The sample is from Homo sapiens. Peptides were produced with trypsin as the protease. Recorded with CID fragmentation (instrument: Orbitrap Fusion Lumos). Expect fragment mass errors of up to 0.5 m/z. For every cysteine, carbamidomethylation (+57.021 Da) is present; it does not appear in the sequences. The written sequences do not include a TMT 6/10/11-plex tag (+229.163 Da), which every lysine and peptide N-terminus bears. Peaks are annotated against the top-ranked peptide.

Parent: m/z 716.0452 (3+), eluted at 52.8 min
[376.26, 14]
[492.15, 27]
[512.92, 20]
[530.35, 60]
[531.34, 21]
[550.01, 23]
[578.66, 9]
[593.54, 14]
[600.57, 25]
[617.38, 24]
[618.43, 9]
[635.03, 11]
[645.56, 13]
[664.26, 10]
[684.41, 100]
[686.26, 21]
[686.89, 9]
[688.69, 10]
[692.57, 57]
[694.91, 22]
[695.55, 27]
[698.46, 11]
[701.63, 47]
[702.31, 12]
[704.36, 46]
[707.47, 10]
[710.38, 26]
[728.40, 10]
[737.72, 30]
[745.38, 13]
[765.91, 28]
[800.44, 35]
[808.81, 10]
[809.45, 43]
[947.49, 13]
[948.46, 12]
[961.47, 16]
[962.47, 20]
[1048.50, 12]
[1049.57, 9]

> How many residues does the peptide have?
Peptide length = 16 residues.

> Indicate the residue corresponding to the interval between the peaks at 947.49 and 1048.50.
Taking the difference yields 101.01, in agreement with threonine (T), residue mass 101.05.

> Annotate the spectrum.
376.26 y1; 530.35 y3; 617.38 y4; 745.38 y5; 947.49 y7; 1048.50 y8; 593.54 y9++; 492.15 b2; 664.26 b4; 961.47 b7; 550.01 b8++; 600.57 b9++; 701.63 b11++; 808.81 b13++; 728.40 y5-NH3; 684.41 y11-H2O++; 635.03 b10-H2O++; 710.38 prec-H2O+++; 531.34 y3 isotope; 618.43 y4 isotope; 1049.57 y8 isotope

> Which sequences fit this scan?
- DFATPSLHTSDQSPGK | almost certain

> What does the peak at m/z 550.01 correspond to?
m/z 550.01 is labelled b8++, which refers to the first 8 residues (DFATPSLH), charge 2+.

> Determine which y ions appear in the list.
y1, y3, y4, y5, y7, y8 and y9.

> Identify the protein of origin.
E3 ubiquitin-protein ligase RNF213 (RNF213, Q63HN8), residues 2261 to 2276.

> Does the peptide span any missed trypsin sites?
Count: 0.